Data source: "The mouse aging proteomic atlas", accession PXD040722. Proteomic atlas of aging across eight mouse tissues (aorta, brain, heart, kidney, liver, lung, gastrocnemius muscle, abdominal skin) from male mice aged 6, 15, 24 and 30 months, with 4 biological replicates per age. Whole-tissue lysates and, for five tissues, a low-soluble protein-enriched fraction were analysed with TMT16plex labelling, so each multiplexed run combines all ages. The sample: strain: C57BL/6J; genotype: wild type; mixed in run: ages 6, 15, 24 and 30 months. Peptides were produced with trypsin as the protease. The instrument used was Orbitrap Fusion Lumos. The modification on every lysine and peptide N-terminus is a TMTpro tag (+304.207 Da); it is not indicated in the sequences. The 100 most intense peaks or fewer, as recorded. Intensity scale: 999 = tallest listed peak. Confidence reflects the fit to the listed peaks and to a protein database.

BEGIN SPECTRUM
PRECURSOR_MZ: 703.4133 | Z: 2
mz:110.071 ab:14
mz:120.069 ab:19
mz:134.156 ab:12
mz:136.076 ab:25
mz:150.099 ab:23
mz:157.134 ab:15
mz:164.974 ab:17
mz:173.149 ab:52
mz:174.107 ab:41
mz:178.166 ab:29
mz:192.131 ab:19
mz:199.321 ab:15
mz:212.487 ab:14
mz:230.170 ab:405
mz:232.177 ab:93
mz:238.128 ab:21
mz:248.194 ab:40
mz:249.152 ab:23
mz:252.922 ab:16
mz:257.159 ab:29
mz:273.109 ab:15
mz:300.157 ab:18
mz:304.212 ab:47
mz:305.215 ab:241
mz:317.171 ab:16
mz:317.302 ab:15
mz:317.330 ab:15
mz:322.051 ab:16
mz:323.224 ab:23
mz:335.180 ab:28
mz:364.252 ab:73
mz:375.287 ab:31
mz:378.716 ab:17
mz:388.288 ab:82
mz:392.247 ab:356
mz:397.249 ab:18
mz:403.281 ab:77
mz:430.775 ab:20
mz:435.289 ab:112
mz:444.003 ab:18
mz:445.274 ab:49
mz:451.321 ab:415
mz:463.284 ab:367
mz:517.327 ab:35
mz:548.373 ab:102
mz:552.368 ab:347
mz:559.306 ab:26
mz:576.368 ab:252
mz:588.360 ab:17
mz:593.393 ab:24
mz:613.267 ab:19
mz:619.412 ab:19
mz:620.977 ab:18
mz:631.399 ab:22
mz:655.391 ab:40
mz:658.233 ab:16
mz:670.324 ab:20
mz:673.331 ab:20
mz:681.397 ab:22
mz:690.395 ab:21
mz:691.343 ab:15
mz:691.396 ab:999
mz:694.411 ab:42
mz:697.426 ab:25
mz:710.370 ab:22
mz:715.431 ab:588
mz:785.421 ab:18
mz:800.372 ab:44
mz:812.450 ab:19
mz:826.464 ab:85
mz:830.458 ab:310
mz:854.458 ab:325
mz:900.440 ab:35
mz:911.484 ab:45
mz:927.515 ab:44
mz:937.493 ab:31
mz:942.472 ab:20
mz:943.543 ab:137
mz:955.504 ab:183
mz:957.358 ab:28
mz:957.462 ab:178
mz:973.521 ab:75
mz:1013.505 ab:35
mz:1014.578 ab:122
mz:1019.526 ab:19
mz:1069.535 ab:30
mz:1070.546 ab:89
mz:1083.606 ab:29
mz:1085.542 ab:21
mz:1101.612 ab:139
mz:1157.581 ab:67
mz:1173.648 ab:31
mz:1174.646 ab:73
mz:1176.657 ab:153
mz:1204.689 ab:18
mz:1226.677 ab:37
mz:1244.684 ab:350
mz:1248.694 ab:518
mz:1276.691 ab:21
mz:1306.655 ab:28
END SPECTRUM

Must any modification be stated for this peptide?
Negative.

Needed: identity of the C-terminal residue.
The residue is lysine (K).

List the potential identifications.
SALDYTK
Posterior probability: 99%
Next best: none close

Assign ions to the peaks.
451.321: y1
552.368: y2
715.431: y3
830.458: y4
943.543: y5
1014.578: y6
392.247: b1
463.284: b2
576.368: b3
691.396: b4
854.458: b5
955.504: b6
697.426: y3-H2O
812.450: y4-H2O
445.274: b2-H2O
937.493: b6-H2O
364.252: a1
435.289: a2
548.373: a3
826.464: a5
927.515: a6
694.411: prec-H2O(2+)
300.157: ALD internal
136.076: immonium Y
305.215: cleaved tag
134.156: reporter

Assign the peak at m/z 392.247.
m/z 392.247 is assigned as b1, that is, the first residue (S), charge 1+.

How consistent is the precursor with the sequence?
The computed m/z is 703.4128; the error is therefore +0.8 ppm.

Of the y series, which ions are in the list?
y1, y2, y3, y4, y5 and y6.